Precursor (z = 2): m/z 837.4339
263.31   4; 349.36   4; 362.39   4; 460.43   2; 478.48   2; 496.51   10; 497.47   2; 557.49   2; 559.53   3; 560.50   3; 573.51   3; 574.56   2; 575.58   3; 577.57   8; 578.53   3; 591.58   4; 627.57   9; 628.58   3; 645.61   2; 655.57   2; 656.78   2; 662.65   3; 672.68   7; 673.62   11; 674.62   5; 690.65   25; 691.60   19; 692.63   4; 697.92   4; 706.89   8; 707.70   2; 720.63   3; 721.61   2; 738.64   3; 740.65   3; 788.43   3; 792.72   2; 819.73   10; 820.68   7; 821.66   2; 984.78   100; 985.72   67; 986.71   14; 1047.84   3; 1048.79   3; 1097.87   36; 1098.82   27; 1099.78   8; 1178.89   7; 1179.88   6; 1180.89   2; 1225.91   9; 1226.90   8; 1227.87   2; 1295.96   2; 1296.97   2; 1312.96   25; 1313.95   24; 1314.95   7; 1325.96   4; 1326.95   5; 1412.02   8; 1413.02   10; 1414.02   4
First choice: VYVSQIFPLMFSDK (confident)
Elemental formula: C80H120N16O21S; Calculated mass: 1672.8535 Da; Bond coverage: 10 of 13; Order not fixed by the main ion series: V1-Y2, F7-P8, D13-K14
Interpreted peaks: 349.36: y3 +SDK; 496.51: y4 +F; 627.57: y5 +M; 740.65: y6 +L; 984.78: y8 +FP; 1097.87: y9 +I; 1225.91: y10 +Q; 1312.96: y11 +S; 1412.02: y12 +V; 263.31: b2 +VY; 362.39: b3 +V; 577.57: b5 +SQ; 690.65: b6 +I; 1047.84: b9 +FPL; 1178.89: b10 +M; 1325.96: b11 +F; 1413.02: b12 +S; 478.48: y4-H2O; 1295.96: y11-NH3; 559.53: b5-H2O; 672.68: b6-H2O; 673.62: b6-NH3; 819.73: b7-H2O; 662.65: a6; 497.47: y4 M+1; 578.53: b5 M+1; 628.58: y5 M+1; 674.62: b6-NH3 M+1; 985.72: y8 M+1; 1098.82: y9 M+1; 1179.88: b10 M+1; 1226.90: y10 M+1; 1296.97: y11-NH3 M+1; 1313.95: y11 M+1; 1414.02: b12 M+1

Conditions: Species: Selaginella moellendorffii. The sample: run type: fraction series; material: green tissue; extract: native protein extract, size exclusion chromatography; fraction: SEC fraction 26. Digestion protease: trypsin. Analysis was carried out on Orbitrap Fusion Lumos. Fragments were measured at unit resolution, so match them within 0.5 m/z.